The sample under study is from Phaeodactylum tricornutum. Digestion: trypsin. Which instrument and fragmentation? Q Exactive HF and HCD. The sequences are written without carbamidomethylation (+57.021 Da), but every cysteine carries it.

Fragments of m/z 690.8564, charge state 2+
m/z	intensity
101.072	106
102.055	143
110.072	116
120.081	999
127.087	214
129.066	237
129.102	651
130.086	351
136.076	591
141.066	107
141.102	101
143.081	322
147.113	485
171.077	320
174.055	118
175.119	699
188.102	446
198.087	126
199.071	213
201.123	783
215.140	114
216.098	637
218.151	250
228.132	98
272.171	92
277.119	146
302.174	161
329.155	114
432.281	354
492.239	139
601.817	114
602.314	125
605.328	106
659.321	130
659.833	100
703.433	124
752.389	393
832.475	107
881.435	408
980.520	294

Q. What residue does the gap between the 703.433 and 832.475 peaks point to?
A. Delta = 129.042; match: glutamate (E) (residue mass 129.043).

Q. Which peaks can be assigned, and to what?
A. y1 147.11 | y2 218.15 | y4 432.28 | y7 703.43 | y8 832.48 | b2 216.10 | y1-H2O 129.10 | y1-NH3 130.09 | y2-NH3 201.12 | b2-H2O 198.09 | b2-NH3 199.07 | a2 188.10 | internal-TL 215.14 | internal-EF 277.12 | imm E 102.06 | imm F 120.08

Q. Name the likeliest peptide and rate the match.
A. {"NTGEFEATVTLAK": "99%"}

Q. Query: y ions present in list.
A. y1, y2, y4, y7 and y8.